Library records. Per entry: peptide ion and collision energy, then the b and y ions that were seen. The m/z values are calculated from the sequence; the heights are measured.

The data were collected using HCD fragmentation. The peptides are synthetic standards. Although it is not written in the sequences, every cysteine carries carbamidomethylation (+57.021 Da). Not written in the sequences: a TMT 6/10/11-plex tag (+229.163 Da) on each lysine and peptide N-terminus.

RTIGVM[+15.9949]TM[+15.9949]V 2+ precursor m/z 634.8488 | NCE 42
118.086 16 y1
265.122 49 y2
329.216 51 b4^2
366.169 13 y3
378.750 86 b5^2
386.271 39 b1
452.268 100 b6^2
487.319 14 b2
502.792 50 b7^2
576.309 4 b8^2
600.403 11 b3
657.424 49 b4
756.493 67 b5
903.528 9 b6
1004.576 4 b7

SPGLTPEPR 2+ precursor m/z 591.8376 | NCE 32
175.119 8 y1
272.172 100 y2
317.202 30 b1
433.740 1 y8^2
471.276 2 b3
498.267 4 y4
584.361 8 b4
599.315 2 y5
685.408 16 b5
769.420 1 y7
866.473 21 y8
911.504 40 b7

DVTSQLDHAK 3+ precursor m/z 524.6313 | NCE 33
292.690 80 y3^2
345.197 9 b1
350.203 24 y4^2
376.276 50 y1
406.745 10 y5^2
444.266 13 b2
447.313 100 y2
514.290 2 y7^2
545.313 24 b3
563.291 20 b8^2
584.372 39 y3
598.809 8 b9^2
614.348 10 y9^2
632.345 18 b4
699.399 26 y4
760.404 31 b5
812.483 6 y5
873.488 7 b6
988.515 33 b7

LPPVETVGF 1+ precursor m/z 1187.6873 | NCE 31
343.254 26 b1
423.224 14 y4
440.307 7 b2
636.428 5 b4
748.388 4 y7
765.471 11 b5
845.440 100 y8
866.518 11 b6
965.587 8 b7
1022.608 4 b8

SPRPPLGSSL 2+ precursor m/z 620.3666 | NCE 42
132.102 15 y1
219.134 35 y2
306.166 3 y3
317.202 63 b1
382.734 5 b5^2
439.276 5 b6^2
467.787 6 b7^2
511.303 9 b8^2
554.819 17 b9^2
570.356 11 b3
573.324 14 y6
670.377 100 y7
826.478 5 y8
923.531 43 y9
934.567 5 b7

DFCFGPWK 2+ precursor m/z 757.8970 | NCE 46
345.197 100 b1
376.276 42 y1
492.266 34 b2
562.355 10 y2
652.296 45 b3
659.408 16 y3
716.429 17 y4
799.365 11 b4
856.386 15 b5
863.498 4 y5
953.439 1 b6

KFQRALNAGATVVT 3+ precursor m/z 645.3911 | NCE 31
120.066 6 y1
219.134 13 y2
601.892 1 b6^2
658.914 1 b7^2
694.432 1 b8^2
722.943 6 b9^2
758.462 24 b10^2
808.985 100 b11^2
858.520 56 b12^2
908.054 6 b13^2

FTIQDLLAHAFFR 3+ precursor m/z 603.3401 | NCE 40
175.119 15 y1
322.187 9 y2
339.180 18 y5^2
374.698 5 y6^2
377.239 16 b1
431.240 1 y7^2
469.256 13 y3
478.286 48 b2
540.293 41 y4
591.370 34 b3
677.352 28 y5
719.429 10 b4
748.389 36 y6
834.456 100 b5
861.473 18 y7
947.540 17 b6
974.557 5 y8
1060.624 4 b7
1089.584 5 y9
1131.661 3 b8
1217.643 2 y10

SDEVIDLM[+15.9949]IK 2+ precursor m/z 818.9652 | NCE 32
317.202 13 b1
376.276 55 y1
432.229 55 b2
489.360 26 y2
561.272 45 b3
636.395 7 y3
660.340 47 b4
749.479 28 y4
773.424 34 b5
864.506 12 y5
888.451 100 b6
977.590 10 y6
1001.535 29 b7
1076.659 5 y7
1148.571 10 b8
1205.701 7 y8
1261.655 6 b9
1320.728 2 y9

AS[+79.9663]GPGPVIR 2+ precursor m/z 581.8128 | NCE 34
175.119 100 y1
271.176 26 y5^2
288.203 12 y2
301.207 39 b1
468.206 22 b2
484.324 11 y4
525.227 8 b3
541.346 26 y5
638.398 24 y6
679.301 19 b5
695.420 74 y7
875.423 13 b7
988.507 6 b8

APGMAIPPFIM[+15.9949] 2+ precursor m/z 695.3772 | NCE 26
166.053 8 y1
279.137 9 y2
301.207 3 b1
523.258 2 y4
586.322 2 b4
620.311 63 y5
657.359 18 b5
733.395 2 y6
770.443 100 b6
867.496 1 b7
1111.617 9 b9
1224.701 6 b10

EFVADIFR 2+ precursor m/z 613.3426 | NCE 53
175.119 100 y1
322.187 14 y2
359.213 72 b1
435.271 28 y3
506.281 48 b2
550.298 2 y4
605.350 21 b3
621.336 2 y5
676.387 8 b4
720.404 1 y6
791.414 16 b5